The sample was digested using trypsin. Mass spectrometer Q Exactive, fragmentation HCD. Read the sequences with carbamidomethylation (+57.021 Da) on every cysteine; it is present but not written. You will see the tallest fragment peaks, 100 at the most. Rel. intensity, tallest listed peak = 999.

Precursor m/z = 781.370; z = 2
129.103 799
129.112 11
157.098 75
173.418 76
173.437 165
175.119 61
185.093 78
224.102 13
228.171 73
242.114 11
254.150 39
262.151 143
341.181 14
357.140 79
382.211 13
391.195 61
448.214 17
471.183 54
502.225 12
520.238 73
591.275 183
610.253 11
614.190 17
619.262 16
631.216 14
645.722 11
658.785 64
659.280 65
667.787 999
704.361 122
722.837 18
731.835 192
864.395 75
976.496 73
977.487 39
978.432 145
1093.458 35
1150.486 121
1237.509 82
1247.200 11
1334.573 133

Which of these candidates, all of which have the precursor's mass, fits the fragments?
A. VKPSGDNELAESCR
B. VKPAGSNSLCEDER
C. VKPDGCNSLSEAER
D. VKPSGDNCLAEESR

Final answer: D, VKPSGDNCLAEESR. Matched fragment ions of the b and y series: 11 for A, 7 for B, 9 for C and 16 for D.

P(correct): 99%
Interpreted peaks: {"157.098": "internal PS-CO", "175.119": "y1", "185.093": "internal PS", "224.102": "internal PSG-H2O", "228.171": "b2", "242.114": "internal PSG", "262.151": "y2", "357.140": "internal PSGD", "391.195": "y3", "471.183": "internal PSGDN", "502.225": "y4-H2O", "520.238": "y4", "591.275": "y5", "610.253": "y11-H2O 2+", "619.262": "y11 2+", "631.216": "internal PSGDNC", "658.785": "y12-H2O 2+", "659.280": "y12-NH3 2+", "667.787": "y12 2+", "704.361": "y6", "722.837": "y13-H2O 2+", "731.835": "y13 2+", "864.395": "y7", "978.432": "y8", "1093.458": "y9", "1150.486": "y10", "1237.509": "y11", "1334.573": "y12"}